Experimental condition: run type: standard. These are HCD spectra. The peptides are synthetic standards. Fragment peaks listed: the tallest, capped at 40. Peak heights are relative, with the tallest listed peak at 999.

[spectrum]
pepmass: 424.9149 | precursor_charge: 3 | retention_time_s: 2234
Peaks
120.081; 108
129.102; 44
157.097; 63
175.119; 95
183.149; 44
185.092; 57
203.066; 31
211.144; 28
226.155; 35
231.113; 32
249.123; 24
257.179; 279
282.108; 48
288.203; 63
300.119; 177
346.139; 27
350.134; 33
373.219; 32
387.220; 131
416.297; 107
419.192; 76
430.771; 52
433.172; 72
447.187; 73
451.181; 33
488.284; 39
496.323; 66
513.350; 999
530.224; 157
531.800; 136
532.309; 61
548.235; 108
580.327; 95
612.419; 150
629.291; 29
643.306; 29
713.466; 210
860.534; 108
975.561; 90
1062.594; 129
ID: LPSDFTVPKIR
Assignment confidence: confident, 99%
PTMs: none | Matched intensity: 88% | Measured neutral mass: 1271.723 Da | Stretches of unproven order: none
Fragment assignments: 175.119: y1 | 288.203: y2 | 416.297: y3 | 513.350: y4 | 257.179: y4^2 | 612.419: y5 | 713.466: y6 | 860.534: y7 | 430.771: y7^2 | 975.561: y8 | 488.284: y8^2 | 1062.594: y9 | 531.800: y9^2 | 580.327: y10^2 | 387.220: y10^3 | 211.144: b2 | 496.323: y4-NH3 | 643.306: b6-H2O | 183.149: a2 | 157.097: int PS-CO | 185.092: int PS | 203.066: int SD | 226.155: int PK | 231.113: int FT-H2O | 249.123: int FT | 282.108: int PSD-H2O | 300.119: int PSD | 350.134: int SDF | 447.187: int PSDF | 451.181: int SDFT | 548.235: int PSDFT | 120.081: F immonium